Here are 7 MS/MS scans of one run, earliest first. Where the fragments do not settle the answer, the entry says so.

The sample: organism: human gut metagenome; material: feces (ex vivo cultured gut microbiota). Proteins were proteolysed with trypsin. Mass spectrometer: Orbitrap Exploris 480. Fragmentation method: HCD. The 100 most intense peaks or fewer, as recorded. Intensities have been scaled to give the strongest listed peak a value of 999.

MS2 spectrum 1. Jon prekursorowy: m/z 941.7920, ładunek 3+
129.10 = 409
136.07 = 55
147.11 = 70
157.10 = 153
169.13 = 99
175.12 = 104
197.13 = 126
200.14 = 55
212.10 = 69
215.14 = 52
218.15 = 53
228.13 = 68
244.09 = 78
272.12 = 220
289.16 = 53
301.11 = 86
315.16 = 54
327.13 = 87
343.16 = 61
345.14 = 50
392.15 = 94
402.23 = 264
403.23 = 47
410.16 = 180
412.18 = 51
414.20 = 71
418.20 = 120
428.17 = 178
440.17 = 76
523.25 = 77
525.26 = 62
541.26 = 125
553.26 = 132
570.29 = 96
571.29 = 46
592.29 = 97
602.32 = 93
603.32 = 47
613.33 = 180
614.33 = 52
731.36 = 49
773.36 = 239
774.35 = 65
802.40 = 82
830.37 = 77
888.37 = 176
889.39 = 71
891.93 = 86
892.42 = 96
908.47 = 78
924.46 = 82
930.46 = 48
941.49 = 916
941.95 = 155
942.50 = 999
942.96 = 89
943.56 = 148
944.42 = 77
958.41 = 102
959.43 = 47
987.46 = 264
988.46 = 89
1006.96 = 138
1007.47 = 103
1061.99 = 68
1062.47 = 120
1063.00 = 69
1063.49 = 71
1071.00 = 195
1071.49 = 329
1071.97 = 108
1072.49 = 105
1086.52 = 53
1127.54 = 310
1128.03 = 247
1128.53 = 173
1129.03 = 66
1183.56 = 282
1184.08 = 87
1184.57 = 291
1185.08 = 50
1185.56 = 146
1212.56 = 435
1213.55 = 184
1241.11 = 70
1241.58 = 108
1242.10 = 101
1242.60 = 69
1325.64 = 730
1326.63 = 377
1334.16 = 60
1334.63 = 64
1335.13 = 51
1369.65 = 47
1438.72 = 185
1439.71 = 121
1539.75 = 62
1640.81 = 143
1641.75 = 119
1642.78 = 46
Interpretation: GVDANLIQTEGRGEAD[+14.0157]PVVDC[+57.0215]PNPSAK
ID confidence: 35%
Alternative assignments: GVDANLIQTEGRGE[+14.0157]ADPVVDC[+57.0215]PNPSAK, 25%; GVDANLIQTEGR[+14.0157]GEADPVVDC[+57.0215]PNPSAK, 25%
The site of the modification is ambiguous.
Precursor neutral mass: 2822.354 Da
Marked peaks (first sequence): 1325.64 y25-NH3²⁺, 129.10 a2, 1127.54 y21²⁺, 1184.57 y11 isotope, 1183.56 y11, 402.23 y4, 987.46 y9, 1128.03 y21²⁺ isotope, 773.36 y7, 272.12 b3, 1071.00 y20²⁺, 613.33 y6, 888.37 y8, 1128.53 y21²⁺ 2nd isotope, 157.10 b2, 1640.81 b16, 1006.96 y19²⁺, 553.26 b6-NH3, 197.13 int PV, 1062.47 y20-NH3²⁺, 1007.47 y19²⁺ isotope, 169.13 int PV-CO, 592.29 y11²⁺, 570.29 b6, 892.42 y17²⁺ isotope, 988.46 y9 isotope, 1184.08 y22²⁺, 301.11 int DAN, 891.93 y17²⁺, 440.17 b5-NH3, 414.20 int DANL, 147.11 y1, 1241.11 y23²⁺, 212.10 int PN, 1061.99 y20-H2O²⁺, 228.13 int NL, 1129.03 y21²⁺ 3rd isotope, 774.35 y7 isotope, 343.16 b4, 1334.16 y25²⁺, 200.14 y2-H2O, 315.16 a4, 1086.52 y10, 218.15 y2, 614.33 y6 isotope, 403.23 y4 isotope, 571.29 b6 isotope

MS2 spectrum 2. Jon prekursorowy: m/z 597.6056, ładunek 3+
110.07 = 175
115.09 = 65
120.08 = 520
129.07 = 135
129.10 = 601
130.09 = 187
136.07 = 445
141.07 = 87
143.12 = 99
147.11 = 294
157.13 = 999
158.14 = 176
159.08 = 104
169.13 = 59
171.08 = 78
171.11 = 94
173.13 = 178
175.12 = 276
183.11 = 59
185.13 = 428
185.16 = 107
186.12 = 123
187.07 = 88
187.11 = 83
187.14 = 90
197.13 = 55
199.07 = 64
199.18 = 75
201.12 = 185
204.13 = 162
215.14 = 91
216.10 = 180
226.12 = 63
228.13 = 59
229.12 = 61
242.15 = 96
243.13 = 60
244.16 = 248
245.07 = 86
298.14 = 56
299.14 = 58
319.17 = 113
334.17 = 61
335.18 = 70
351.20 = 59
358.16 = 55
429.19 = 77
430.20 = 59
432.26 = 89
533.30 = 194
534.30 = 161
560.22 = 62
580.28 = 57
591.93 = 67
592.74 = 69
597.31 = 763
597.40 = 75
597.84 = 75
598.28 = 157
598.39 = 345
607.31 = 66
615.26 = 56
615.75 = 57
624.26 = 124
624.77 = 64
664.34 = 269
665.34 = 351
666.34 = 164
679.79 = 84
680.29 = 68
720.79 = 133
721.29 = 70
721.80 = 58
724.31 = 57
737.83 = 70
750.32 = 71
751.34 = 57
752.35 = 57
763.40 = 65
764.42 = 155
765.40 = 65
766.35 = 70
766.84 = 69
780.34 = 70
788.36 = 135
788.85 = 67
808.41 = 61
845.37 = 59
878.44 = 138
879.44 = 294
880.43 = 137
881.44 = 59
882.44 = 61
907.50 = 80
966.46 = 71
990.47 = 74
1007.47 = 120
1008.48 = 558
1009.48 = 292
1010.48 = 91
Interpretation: TNTVQPETFQAANFGK, carrying a calcium ion in place of two protons (+37.947 Da) at an undetermined site
ID confidence: 90%
Precursor neutral mass: 1789.795 Da
Marked peaks: 129.10 y1-H2O, 120.08 imm F, 147.11 y1, 130.09 y1-NH3, 216.10 b2, 204.13 y2, 788.36 y14²⁺, 624.26 y11²⁺, 679.79 y12-NH3²⁺, 187.11 y2-NH3, 966.46 y9-NH3, 737.83 y13²⁺, 591.93 precursor-NH3³⁺, 788.85 y14²⁺ isotope, 607.31 y6, 199.07 b2-NH3, 624.77 y11²⁺ isotope, 334.17 y3-NH3, 882.44 y8, 845.37 y15²⁺, 351.20 y3, 299.14 b3-H2O, 615.75 y11-NH3²⁺, 615.26 y11-H2O²⁺

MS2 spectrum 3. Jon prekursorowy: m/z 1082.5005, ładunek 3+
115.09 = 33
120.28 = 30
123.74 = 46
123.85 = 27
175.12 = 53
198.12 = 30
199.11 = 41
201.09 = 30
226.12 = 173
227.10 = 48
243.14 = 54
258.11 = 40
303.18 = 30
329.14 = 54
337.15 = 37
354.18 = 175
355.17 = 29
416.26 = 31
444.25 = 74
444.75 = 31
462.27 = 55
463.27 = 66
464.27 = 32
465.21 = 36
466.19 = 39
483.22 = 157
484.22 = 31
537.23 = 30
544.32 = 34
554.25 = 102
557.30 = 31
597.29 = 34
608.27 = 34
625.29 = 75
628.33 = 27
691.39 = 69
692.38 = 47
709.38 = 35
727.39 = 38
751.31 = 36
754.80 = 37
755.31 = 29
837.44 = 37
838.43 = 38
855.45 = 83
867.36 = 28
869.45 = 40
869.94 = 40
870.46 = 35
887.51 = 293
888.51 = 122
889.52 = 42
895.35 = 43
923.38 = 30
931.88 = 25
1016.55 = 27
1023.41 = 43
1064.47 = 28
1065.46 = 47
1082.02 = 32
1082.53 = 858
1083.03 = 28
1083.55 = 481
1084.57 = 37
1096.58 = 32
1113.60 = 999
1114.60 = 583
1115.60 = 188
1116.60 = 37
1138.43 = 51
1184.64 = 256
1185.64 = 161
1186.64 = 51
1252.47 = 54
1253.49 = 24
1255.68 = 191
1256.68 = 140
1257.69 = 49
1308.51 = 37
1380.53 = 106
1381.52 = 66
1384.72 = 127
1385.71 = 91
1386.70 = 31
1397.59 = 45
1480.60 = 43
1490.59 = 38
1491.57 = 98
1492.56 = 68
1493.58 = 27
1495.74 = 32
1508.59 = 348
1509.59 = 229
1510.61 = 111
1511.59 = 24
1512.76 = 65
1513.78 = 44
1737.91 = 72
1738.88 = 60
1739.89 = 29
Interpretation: AENEN[+0.9840]AQHQDNQQPQQEAAPEPVFQLQR
ID confidence: 50%
Alternative assignments: AEN[+0.9840]ENAQHQDNQQPQQEAAPEPVFQLQR, 40%; AENENAQ[+0.9840]HQDNQQPQQEAAPEPVFQLQR, 5%
The site of the modification is ambiguous.
Precursor neutral mass: 3244.480 Da
Marked peaks (first sequence): 1113.60 y9, 1114.60 y9 isotope, 1508.59 b13, 887.51 y7, 1184.64 y10, 1509.59 b13 isotope, 1255.68 y11, 1115.60 y9 2nd isotope, 354.18 int QQP, 226.12 int QP, 1185.64 y10 isotope, 483.22 int PQQE, 1256.68 y11 isotope, 1384.72 y12, 888.51 y7 isotope, 1510.61 b13 2nd isotope, 1380.53 b12, 554.25 int PQQEA, 1491.57 b13-NH3, 1385.71 y12 isotope, 444.25 y7²⁺, 1737.91 y15, 691.39 y5, 1492.56 b13-NH3 isotope, 1512.76 y13, 329.14 int QEA, 1252.47 b11, 175.12 y1, 1186.64 y10 2nd isotope, 1138.43 b10, 1257.69 y11 2nd isotope, 227.10 int PE, 1513.78 y13 isotope, 1023.41 b9, 895.35 b8, 1480.60 a13, 199.11 int PE-CO, 869.45 y15²⁺, 869.94 y15²⁺ isotope, 258.11 int QE, 1490.59 b13-H2O, 754.80 b13²⁺, 1116.60 y9 3rd isotope, 870.46 y7-NH3, 544.32 y4, 1096.58 y9-NH3, 1495.74 y13-NH3, 444.75 y7²⁺ isotope, 557.30 y9²⁺, 484.22 int PQQE isotope, 416.26 y3, 198.12 int QP-CO, 303.18 y2, 201.09 b2, 755.31 b13²⁺ isotope, 867.36 b15²⁺, 1016.55 y8

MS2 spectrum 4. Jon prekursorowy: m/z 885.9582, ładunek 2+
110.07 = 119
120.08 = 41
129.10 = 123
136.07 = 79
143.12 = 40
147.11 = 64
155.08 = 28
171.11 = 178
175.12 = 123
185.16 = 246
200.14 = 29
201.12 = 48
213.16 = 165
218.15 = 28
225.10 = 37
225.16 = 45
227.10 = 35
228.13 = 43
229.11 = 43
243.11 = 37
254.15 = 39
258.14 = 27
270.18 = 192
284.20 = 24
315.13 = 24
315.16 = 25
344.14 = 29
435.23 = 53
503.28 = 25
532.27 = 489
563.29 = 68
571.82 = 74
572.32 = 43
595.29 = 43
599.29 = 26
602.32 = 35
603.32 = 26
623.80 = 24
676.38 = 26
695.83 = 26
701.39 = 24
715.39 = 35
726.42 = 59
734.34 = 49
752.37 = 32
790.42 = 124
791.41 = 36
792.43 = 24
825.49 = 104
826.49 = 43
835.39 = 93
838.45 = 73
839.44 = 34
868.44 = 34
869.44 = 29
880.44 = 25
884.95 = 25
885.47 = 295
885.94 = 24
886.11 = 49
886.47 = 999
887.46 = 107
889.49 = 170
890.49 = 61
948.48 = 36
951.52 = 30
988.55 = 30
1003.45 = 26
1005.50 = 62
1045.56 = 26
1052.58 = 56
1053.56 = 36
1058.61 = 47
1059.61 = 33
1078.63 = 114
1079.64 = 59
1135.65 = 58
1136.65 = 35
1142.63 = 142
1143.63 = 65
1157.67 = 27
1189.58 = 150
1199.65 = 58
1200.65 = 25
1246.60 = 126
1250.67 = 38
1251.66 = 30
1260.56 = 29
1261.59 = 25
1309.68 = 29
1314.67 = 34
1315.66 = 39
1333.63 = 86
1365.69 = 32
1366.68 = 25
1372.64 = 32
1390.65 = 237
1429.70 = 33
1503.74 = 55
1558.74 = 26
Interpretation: LVEDN[+0.9840]GPGVVNIQM[+15.9949]IR
ID confidence: 99%
Modifications: deamidation on N5 and oxidation on M14; Precursor neutral mass: 1769.902 Da
Marked peaks: 185.16 a2, 889.49 y7, 213.16 b2, 1142.63 y10, 790.42 y6, 175.12 y1, 1078.63 y10-CH4SO, 825.49 y7-CH4SO, 571.82 y10²⁺, 563.29 y4, 1143.63 y10 isotope, 890.49 y7 isotope, 1079.64 y10-CH4SO isotope, 726.42 y6-CH4SO, 1135.65 y11-CH4SO, 1199.65 y11, 826.49 y7-CH4SO isotope, 572.32 y10²⁺ isotope, 254.15 int PGV, 791.41 y6 isotope, 1136.65 y11-CH4SO isotope, 1314.67 y12, 1429.70 y13, 1365.69 y13-CH4SO, 988.55 y8, 344.14 int VED, 1045.56 y9, 676.38 y5, 1558.74 y14, 1200.65 y11 isotope

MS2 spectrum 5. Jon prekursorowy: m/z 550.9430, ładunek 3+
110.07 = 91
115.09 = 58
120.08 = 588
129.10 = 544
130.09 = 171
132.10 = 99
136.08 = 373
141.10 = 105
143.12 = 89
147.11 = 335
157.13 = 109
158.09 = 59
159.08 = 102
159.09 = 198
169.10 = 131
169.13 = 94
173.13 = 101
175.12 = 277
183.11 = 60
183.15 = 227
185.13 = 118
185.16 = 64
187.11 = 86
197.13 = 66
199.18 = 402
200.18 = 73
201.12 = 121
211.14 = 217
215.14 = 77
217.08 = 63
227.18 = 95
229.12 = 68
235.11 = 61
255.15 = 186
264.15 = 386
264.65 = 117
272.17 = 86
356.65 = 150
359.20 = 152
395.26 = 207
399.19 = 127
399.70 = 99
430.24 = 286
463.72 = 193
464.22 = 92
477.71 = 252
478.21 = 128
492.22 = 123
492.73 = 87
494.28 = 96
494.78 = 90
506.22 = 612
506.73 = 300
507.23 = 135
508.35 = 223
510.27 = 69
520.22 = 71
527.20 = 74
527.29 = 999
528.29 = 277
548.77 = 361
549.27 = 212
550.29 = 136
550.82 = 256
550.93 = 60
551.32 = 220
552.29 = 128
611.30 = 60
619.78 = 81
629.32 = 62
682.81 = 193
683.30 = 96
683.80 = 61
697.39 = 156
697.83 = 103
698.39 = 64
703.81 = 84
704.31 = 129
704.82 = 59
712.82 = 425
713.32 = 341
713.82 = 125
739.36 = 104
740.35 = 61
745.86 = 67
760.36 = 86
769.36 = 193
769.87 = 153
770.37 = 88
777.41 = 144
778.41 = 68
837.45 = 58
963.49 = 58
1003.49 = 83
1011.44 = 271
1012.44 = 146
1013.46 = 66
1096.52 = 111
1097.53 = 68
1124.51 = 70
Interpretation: no reliable match
Precursor neutral mass: 1649.807 Da

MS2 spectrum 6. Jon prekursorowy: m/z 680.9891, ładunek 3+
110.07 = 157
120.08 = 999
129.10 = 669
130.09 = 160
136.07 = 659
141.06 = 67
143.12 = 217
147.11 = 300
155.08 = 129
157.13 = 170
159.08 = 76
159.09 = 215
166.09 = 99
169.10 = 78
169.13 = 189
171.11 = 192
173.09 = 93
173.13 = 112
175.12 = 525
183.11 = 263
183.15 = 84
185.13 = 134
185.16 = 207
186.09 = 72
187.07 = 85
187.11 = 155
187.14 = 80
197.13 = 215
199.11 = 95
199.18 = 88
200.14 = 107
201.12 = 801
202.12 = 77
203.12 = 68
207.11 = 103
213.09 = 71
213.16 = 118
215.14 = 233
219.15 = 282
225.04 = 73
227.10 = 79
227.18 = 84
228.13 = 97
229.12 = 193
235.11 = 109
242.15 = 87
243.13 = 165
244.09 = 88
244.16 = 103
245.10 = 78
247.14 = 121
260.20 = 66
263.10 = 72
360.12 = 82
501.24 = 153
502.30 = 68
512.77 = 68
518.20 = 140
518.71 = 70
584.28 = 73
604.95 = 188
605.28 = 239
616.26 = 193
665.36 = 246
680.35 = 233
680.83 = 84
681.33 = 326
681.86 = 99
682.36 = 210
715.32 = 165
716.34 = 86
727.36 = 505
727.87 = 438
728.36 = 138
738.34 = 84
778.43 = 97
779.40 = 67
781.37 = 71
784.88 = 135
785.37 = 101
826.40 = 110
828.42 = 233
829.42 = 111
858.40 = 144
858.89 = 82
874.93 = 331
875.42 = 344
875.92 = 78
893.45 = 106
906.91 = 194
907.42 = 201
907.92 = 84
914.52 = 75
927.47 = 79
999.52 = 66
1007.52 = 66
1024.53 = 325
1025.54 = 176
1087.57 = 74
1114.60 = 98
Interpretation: EVPM[+15.9949]DPQLAEDIYVLDR with a sodium ion in place of a proton (+21.982 Da); the site is not settled
ID confidence: 85%
Precursor neutral mass: 2039.945 Da
Marked peaks: 201.12 a2, 136.07 imm Y, 175.12 y1, 727.36 y12²⁺, 727.87 y12²⁺ isotope, 875.42 y15-CH4SO²⁺ isotope, 874.93 y15-CH4SO²⁺, 665.36 y5, 605.28 y15³⁺ isotope, 907.42 y15²⁺ isotope, 906.91 y15²⁺, 229.12 b2, 604.95 y15³⁺, 858.40 y14²⁺, 728.36 y12²⁺ 2nd isotope, 784.88 y13²⁺, 826.40 y14-CH4SO²⁺, 785.37 y13²⁺ isotope, 778.43 y6, 907.92 y15²⁺ 2nd isotope, 360.12 int PM[+15.9949]D, 875.92 y15-CH4SO²⁺ 2nd isotope, 202.12 a2 isotope, 502.30 y4

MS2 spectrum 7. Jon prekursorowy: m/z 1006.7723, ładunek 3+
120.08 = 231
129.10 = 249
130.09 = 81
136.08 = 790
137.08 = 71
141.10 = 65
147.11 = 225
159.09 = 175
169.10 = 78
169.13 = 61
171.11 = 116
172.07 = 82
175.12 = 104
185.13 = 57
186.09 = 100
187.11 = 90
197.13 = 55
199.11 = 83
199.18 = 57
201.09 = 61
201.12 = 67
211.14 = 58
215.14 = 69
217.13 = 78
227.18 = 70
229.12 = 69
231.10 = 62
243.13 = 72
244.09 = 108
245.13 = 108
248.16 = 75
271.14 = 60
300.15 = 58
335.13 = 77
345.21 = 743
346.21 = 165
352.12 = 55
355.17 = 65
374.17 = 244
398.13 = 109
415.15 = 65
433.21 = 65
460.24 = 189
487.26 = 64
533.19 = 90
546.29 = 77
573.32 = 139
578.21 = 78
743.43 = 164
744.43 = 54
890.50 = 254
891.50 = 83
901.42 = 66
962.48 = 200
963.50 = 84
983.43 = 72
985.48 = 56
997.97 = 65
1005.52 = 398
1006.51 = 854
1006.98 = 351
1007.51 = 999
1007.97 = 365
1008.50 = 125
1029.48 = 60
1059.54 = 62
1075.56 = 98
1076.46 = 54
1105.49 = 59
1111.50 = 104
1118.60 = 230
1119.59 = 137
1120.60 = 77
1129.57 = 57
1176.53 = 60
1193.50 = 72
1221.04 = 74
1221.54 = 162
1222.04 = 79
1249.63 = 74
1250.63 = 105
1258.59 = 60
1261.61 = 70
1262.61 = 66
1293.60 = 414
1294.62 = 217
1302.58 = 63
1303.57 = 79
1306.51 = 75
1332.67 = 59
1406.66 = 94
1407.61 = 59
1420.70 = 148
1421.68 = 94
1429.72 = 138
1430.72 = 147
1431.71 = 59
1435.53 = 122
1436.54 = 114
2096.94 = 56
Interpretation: AGDGNYGYNAATEEYGNMIDFGILDPTK and a sodium ion in place of a proton (+21.982 Da), position not fixed by the fragments
ID confidence: 90%
Precursor neutral mass: 3017.295 Da
Marked peaks: 136.08 imm Y, 345.21 y3, 890.50 y8, 129.10 y1-H2O, 120.08 imm F, 1118.60 y10, 147.11 y1, 460.24 y4, 346.21 y3 isotope, 743.43 y7, 1221.54 y22²⁺ isotope, 1420.70 y13, 573.32 y5, 1435.53 b14, 171.11 int GI, 1436.54 b14 isotope, 398.13 b5-NH3, 244.09 b3, 1250.63 y11 isotope, 186.09 int NA, 199.11 int PT, 172.07 int GN, 130.09 y1-NH3, 1222.04 y22²⁺ 2nd isotope, 578.21 b6, 335.13 int GNY, 248.16 y2, 1306.51 b13, 1249.63 y11, 1221.04 y22²⁺, 137.08 imm Y isotope, 227.18 int IL, 229.12 int ID, 201.12 int ID-CO, 415.15 b5, 433.21 int IDFG, 1302.58 y23²⁺, 199.18 int IL-CO